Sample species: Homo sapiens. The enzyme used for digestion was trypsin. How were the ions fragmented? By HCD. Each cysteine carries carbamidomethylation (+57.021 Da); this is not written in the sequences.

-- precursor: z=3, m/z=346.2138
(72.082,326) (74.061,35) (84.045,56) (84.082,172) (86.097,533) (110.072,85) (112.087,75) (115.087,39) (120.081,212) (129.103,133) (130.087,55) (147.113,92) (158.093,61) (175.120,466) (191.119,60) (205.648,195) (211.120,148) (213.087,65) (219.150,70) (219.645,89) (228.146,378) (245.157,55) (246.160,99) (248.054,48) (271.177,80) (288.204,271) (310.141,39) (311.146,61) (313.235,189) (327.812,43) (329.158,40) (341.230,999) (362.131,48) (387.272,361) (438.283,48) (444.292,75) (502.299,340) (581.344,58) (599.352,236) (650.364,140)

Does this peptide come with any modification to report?
No, nothing to report.

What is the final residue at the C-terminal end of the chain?
Arginine, R.

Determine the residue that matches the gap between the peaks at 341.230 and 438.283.
The residue mass of proline (P) is 97.053, which matches the gap of 97.053.

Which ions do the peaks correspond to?
y1 +R (175.12); y2 +L (288.20); y3 +V (387.27); y4 +D (502.30); y5 +P (599.35); b2 +AR (228.15); b3 +L (341.23); b4 +P (438.28); b4 2+ (219.65); b6 +PD (650.36); y1-NH3 (158.09); y2-NH3 (271.18); y5-H2O (581.34); b2-NH3 (211.12); a3 (313.24); PD internal (213.09); PPD internal (310.14); V immonium (72.08); L/I immonium (86.10); R-NH3 immonium (112.09)

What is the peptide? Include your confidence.
ARLPPDVLR - 99%

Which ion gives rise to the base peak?
m/z 341.230 represents b3, namely the first 3 residues (ARL), charge 1+.

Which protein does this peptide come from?
DNA-dependent protein kinase catalytic subunit (PRKDC, P78527), residues 2914 to 2922.

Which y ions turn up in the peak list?
y1, y2, y3, y4 and y5.

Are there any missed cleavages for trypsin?
1 altogether: after R2.